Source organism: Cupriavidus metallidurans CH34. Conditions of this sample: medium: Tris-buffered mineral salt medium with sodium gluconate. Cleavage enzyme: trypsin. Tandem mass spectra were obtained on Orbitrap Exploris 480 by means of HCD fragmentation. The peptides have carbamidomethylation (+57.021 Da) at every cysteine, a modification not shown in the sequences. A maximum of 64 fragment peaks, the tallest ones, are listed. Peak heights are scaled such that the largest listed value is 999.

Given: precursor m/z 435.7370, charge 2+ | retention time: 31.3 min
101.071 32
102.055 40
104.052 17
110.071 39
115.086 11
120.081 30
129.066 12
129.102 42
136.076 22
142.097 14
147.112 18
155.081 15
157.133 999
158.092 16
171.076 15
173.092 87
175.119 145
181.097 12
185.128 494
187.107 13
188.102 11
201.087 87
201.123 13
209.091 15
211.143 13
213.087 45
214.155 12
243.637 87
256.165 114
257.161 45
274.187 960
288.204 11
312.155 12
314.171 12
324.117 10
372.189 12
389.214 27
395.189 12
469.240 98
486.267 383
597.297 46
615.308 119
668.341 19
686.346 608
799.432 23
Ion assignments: [(102.055, "immonium E"), (157.133, "a2"), (158.092, "y1-NH3"), (173.092, "int(AE-CO)"), (175.119, "y1"), (185.128, "b2"), (201.087, "int(AE)"), (213.087, "int(PD)"), (243.637, "y4++"), (256.165, "b3"), (257.161, "y2-NH3"), (274.187, "y2"), (312.155, "int(PDV)"), (314.171, "int(LAE)"), (372.189, "y3-NH3"), (389.214, "y3"), (469.240, "y4-NH3"), (486.267, "y4"), (615.308, "y5"), (668.341, "y6-H2O"), (686.346, "y6"), (799.432, "y7")]
First choice: ALAEPDVR
Est. probability: 99%
Lower-ranked matches: none found
Mods: none | Calculated monoisotopic mass: 869.4607 Da | Error: -1.4 ppm | Bond coverage: 7 of 7 | Protein match: Extra-cytoplasmic Solute Receptor (bug, Q1LSG4) | Protein positions: 315-322 | Protein's organism: Cupriavidus metallidurans | Neutral mass: 869.459 Da | Residues the ladder does not order: none